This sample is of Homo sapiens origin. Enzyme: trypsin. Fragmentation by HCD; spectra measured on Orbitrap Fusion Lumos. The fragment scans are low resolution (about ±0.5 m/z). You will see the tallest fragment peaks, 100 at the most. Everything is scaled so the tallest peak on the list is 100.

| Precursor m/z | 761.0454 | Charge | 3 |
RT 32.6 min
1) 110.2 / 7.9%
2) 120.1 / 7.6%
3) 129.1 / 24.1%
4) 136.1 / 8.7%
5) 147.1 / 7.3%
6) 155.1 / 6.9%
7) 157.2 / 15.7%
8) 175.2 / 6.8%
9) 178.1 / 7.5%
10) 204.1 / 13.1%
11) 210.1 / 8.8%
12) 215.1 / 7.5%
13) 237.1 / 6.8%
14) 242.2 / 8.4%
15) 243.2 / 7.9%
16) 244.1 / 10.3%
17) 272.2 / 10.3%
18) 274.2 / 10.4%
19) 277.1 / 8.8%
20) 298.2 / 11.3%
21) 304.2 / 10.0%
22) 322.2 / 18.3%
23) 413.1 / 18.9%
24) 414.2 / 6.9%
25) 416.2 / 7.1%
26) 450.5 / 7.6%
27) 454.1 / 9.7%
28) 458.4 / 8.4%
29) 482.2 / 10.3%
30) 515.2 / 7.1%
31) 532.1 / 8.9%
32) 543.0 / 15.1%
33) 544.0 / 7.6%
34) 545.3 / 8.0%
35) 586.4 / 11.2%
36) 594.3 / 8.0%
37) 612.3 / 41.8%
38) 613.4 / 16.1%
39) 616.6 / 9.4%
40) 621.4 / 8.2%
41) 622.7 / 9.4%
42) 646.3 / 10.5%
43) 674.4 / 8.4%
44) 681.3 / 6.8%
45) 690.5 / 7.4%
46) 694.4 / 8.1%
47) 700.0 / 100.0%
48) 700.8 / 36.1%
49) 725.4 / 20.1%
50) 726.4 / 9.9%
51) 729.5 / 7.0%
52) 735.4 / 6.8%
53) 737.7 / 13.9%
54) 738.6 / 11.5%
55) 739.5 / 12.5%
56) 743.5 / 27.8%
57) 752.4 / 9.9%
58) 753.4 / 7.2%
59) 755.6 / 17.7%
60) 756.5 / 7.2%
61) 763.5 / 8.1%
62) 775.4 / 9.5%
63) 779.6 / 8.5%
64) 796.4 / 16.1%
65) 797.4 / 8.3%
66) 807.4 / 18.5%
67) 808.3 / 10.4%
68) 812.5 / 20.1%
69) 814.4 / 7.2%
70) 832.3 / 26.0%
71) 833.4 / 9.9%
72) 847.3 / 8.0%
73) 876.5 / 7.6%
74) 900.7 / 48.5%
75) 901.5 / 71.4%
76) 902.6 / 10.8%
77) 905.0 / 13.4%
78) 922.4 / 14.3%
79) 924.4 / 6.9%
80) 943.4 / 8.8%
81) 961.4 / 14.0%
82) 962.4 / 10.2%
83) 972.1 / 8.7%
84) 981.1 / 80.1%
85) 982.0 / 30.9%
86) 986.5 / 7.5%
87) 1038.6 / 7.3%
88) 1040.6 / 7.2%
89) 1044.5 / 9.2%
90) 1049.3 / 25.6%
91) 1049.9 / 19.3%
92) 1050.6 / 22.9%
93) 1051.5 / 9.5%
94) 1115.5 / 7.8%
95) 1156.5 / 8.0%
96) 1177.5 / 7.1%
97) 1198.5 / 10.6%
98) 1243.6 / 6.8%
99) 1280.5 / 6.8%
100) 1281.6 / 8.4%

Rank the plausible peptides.
KDDGGIIICEAQNQALPSGHSK (prob. 0.99)

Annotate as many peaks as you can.
m/z 612.3: y6
m/z 743.5: b14(2+)
m/z 129.1: y1-18
m/z 725.4: y7
m/z 812.5: b8
m/z 613.4: y6 iso1
m/z 796.4: y8
m/z 905.0: y17(2+)
m/z 586.4: b6
m/z 244.1: b2
m/z 726.4: y7 iso1
m/z 622.7: b12(2+) or y18(3+)
m/z 1044.5: b10
m/z 458.4: b9(2+)
m/z 797.4: y8 iso1
m/z 594.3: y6-18
m/z 110.2: immonium H
m/z 1115.5: b11
m/z 147.1: y1
m/z 1038.6: y10
m/z 416.2: b4
m/z 515.2: y5
m/z 237.1: b5(2+)
m/z 1243.6: b12
m/z 681.3: b7-18
m/z 735.4: y14(2+)

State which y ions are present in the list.
y1, y5, y6, y7, y8, y10, y14 and y17.

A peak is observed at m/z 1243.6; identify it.
m/z 1243.6: b12, the first 12 residues (KDDGGIIICEAQ), charge 1+.